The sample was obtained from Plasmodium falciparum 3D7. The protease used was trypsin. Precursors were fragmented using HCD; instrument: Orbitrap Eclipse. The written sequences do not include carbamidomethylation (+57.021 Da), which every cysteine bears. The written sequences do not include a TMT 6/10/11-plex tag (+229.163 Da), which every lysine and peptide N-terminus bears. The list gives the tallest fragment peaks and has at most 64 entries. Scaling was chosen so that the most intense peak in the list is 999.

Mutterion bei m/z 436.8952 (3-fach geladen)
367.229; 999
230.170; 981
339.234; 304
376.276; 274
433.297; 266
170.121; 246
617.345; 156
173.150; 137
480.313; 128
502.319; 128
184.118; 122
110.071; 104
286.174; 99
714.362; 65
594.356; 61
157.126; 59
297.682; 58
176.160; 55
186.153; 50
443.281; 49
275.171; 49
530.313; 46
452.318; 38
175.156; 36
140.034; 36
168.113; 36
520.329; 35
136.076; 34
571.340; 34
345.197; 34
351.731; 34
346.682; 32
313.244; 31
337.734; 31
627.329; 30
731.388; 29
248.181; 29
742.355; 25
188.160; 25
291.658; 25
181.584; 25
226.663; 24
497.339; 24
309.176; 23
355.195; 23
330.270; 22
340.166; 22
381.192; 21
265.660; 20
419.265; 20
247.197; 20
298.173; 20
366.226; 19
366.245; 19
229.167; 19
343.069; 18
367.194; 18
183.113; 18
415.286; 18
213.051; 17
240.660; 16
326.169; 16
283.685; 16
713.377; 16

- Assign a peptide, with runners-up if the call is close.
  HLNDS[+79.9663]GK
Estimated confidence: confident, 99%

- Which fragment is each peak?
  * 110.07 = imm. H
* 184.12 = b1++
* 230.17 = cleaved tag
* 240.66 = b2++
* 297.68 = b3++
* 309.18 = y4-H3PO4++
* 339.23 = a1
* 346.68 = b4-NH3++
* 355.20 = b4++
* 367.23 = b1
* 376.28 = y1
* 415.29 = y2-H2O
* 433.30 = y2
* 452.32 = a2
* 480.31 = b2
* 502.32 = y3-H3PO4
* 594.36 = b3
* 617.35 = y4-H3PO4
* 731.39 = y5-H3PO4

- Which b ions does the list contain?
  b1, b2, b3 and b4.

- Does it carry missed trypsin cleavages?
  Zero.

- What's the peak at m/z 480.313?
  The ion observed at m/z 480.313 is b2. It represents the first 2 residues (HL), charge 1+.

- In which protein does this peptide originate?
  Anaphase-promoting complex subunit 1, putative (PF3D7_0728100, Q8IBH6), residues 4071 to 4077.